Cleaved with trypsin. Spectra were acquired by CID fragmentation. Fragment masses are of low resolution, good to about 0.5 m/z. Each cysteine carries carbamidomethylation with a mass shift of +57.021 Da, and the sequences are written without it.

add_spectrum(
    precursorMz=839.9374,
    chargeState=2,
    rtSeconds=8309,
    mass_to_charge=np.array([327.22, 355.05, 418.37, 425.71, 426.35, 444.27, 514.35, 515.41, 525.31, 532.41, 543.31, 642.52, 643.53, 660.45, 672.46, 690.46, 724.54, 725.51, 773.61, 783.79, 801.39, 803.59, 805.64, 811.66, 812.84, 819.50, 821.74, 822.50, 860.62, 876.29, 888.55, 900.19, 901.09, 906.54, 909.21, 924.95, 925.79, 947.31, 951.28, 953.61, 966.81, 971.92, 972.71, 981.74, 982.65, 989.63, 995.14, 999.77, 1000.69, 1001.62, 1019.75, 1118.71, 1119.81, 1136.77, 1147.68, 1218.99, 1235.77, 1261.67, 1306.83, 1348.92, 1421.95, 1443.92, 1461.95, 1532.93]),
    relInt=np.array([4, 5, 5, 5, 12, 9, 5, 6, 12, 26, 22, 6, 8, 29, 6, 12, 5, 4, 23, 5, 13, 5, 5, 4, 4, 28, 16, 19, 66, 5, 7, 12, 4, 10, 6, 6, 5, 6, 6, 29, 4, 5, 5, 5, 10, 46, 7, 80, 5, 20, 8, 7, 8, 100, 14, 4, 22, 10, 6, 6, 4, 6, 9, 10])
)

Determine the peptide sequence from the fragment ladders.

Given a precursor m/z of 839.9374 and a charge of 2+, the neutral mass equals 1677.860 Da.

Starting from water plus a proton (19.018), the y series reads from the C-terminus:
y(n) 418.37: +399.35 = a stretch that the mass alone does not identify
y(n) 532.41: +114.04 = N
y(n) 660.45: +128.04 = K/Q
y(n) 773.61: +113.16 = L/I
y(n) 860.62: +87.01 = S
y(n) 989.63: +129.01 = E
y(n) 1136.77: +147.14 = F
y(n) 1235.77: +99.00 = V
y(n) 1306.83: +71.06 = A
y(n) 1421.95: +115.12 = D
MH+ exceeds the last y ion by 256.92, corresponding to a gap (could be A + W, or C(+57.02) + P, or E + K/Q, or R + T, in either order)

b ladder, starting at 1.007 for a proton, read from the N-terminus:
b(n) 444.27: +443.26 = a stretch that the mass alone does not identify
b(n) 543.31: +99.04 = V
b(n) 690.46: +147.15 = F
b(n) 819.50: +129.04 = E
b(n) 906.54: +87.04 = S
b(n) 1019.75: +113.21 = L/I
b(n) 1147.68: +127.93 = K/Q
b(n) 1261.67: +113.99 = N
b(n) 1461.95: +200.28 = a gap (could be A + E, or L/I + S, or T + V, in either order)
b(n) 1532.93: +70.98 = A
Spacing between the final b ion and MH+ minus water: 127.93 = K/Q

From these steps alone: [256.92 Da]DAVFESL(K/Q)N[200.28 Da]A(K/Q). L = Leu or Ile.

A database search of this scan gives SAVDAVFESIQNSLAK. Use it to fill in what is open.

256.92 = SAV (calculated 257.138)
200.28 = SL (calculated 200.116)
Whole peptide: calculated 1677.857 Da, measured 1677.860.

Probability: 0.99
Ion assignments:
- y4, 418.37
- b5-H2O, 426.35
- b5, 444.27
- y5-H2O, 514.35
- b6-H2O, 525.31
- y5, 532.41
- b6, 543.31
- y6-H2O, 642.52
- y6-NH3, 643.53
- y6, 660.45
- b7-H2O, 672.46
- b7, 690.46
- y7, 773.61
- b8-H2O, 801.39
- b8, 819.50
- y8, 860.62
- b9-H2O, 888.55
- b9, 906.54
- y9, 989.63
- b10-H2O, 1001.62
- b10, 1019.75
- y10-H2O, 1118.71
- y10, 1136.77
- b11, 1147.68
- y11, 1235.77
- b12, 1261.67
- y12, 1306.83
- y13, 1421.95
- b14-H2O, 1443.92
- b14, 1461.95
- b15, 1532.93